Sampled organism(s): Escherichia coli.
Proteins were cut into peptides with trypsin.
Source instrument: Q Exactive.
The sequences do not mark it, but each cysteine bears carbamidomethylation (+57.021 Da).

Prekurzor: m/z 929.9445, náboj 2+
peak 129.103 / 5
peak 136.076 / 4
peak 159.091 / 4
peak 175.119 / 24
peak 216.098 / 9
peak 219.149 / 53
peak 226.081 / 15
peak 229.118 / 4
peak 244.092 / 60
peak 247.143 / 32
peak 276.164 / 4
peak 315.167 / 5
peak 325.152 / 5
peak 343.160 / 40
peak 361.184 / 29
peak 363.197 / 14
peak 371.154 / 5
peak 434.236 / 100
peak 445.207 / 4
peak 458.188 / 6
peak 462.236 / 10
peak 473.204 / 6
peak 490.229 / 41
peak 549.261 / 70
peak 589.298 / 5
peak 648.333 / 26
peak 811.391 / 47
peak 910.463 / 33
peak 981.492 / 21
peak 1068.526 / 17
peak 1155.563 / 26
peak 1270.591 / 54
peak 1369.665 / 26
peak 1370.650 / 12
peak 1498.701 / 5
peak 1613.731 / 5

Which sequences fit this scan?
FVNEVDSSAVYVN[Deamidated]ASTR
Match confidence: high

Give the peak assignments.
136.076 = imm. Y, 175.119 = y1, 216.098 = int NE-CO, 219.149 = a2, 226.081 = int NE-H2O, 229.118 = int EV, 244.092 = int NE, 247.143 = b2, 276.164 = y2, 325.152 = int VNE-H2O, 343.160 = int VNE, 361.184 = b3, 363.197 = y3, 434.236 = y4, 458.188 = int NEVD, 462.236 = a4, 473.204 = b4-NH3, 490.229 = b4, 549.261 = y5, 589.298 = b5, 648.333 = y6, 811.391 = y7, 910.463 = y8, 981.492 = y9, 1068.526 = y10, 1155.563 = y11, 1270.591 = y12, 1369.665 = y13, 1498.701 = y14

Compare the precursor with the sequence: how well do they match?
Calc. m/z 929.9445, error 0.0 ppm.